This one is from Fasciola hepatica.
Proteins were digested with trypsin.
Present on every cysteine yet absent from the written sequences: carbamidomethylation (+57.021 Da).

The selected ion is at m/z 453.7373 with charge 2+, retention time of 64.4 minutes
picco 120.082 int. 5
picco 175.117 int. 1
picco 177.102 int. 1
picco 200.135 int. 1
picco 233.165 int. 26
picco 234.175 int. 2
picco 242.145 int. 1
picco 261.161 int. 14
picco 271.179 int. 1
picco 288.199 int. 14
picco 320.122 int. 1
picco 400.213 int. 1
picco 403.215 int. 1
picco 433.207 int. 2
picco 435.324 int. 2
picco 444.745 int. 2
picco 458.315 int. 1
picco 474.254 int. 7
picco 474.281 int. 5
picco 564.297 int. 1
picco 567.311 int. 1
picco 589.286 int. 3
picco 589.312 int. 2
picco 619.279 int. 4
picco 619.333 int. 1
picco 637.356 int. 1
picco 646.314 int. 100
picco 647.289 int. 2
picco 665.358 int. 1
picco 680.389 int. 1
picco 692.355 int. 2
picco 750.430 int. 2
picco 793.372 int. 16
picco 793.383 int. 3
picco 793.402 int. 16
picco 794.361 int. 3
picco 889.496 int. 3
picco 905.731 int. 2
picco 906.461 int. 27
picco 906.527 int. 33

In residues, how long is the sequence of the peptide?
A total of 8 residues.

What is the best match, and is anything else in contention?
LFGDADLR [99%]

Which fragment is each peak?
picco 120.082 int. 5 F immonium
picco 175.117 int. 1 y1
picco 177.102 int. 1 ?
picco 200.135 int. 1 ?
picco 233.165 int. 26 a2
picco 234.175 int. 2 ?
picco 242.145 int. 1 ?
picco 261.161 int. 14 b2
picco 271.179 int. 1 y2-NH3
picco 288.199 int. 14 y2
picco 320.122 int. 1 int. FGD
picco 400.213 int. 1 ?
picco 403.215 int. 1 ?
picco 433.207 int. 2 b4
picco 435.324 int. 2 ?
picco 444.745 int. 2 ?
picco 458.315 int. 1 ?
picco 474.254 int. 7 ?
picco 474.281 int. 5 ?
picco 564.297 int. 1 ?
picco 567.311 int. 1 ?
picco 589.286 int. 3 y5
picco 589.312 int. 2 ?
picco 619.279 int. 4 b6
picco 619.333 int. 1 ?
picco 637.356 int. 1 ?
picco 646.314 int. 100 y6
picco 647.289 int. 2 ?
picco 665.358 int. 1 ?
picco 680.389 int. 1 ?
picco 692.355 int. 2 ?
picco 750.430 int. 2 ?
picco 793.372 int. 16 ?
picco 793.383 int. 3 y7
picco 793.402 int. 16 ?
picco 794.361 int. 3 ?
picco 889.496 int. 3 ?
picco 905.731 int. 2 ?
picco 906.461 int. 27 precursor
picco 906.527 int. 33 ?

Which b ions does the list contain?
b2, b4 and b6.

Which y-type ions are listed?
y1, y2, y5, y6 and y7.

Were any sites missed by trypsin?
None present.

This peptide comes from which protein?
Serpin 1 (A0A7D6A027), residues 293 to 300; number of other genes with the same peptide: 1.